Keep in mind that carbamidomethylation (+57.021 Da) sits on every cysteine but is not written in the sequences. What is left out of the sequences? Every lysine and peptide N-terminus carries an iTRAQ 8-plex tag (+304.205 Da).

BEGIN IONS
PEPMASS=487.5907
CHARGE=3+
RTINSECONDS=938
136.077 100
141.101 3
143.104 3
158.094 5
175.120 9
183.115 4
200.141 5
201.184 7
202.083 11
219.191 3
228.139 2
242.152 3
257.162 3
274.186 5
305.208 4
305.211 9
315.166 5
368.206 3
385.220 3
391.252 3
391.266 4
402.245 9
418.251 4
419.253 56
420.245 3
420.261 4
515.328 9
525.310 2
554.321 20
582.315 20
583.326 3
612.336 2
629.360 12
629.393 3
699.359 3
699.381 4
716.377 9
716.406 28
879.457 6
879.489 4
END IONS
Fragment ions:
ion	m/z
immonium Y	136.077
b1	419.253
y6	716.406
a2	554.321
b2	582.315
y5	629.360
internal-SN	202.083
whole tag	305.211
y3	402.245
y4	515.328
y1	175.120
y7	879.457
y2	274.186
y1-NH3	158.094
internal-SNL	315.166
a1	391.266
y6-NH3	699.381
y2-NH3	257.162
y3-NH3	385.220
y5-NH3	612.336
Best hit: NYYSNLQVR
Conf.: 99%
Modified residues: only the fixed ones; Calculated monoisotopic mass: 1459.7726 Da; Mass error: -15.3 ppm; Explained intensity: 81%; Protein match: Peroxidase (Ahy_A04g020871, A0A445DIR8); Location: 265-273; Precursor neutral mass: 1459.750 Da; Order taken from the database: none

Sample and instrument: Sampled organism(s): Arachis hypogaea. Recorded for this sample: run type: fraction series; material: shell; extract: high-pH reversed-phase peptide fraction; itraq channels: mixed treatment conditions. Enzymatic digestion was performed using trypsin. Instrument | TripleTOF 5600.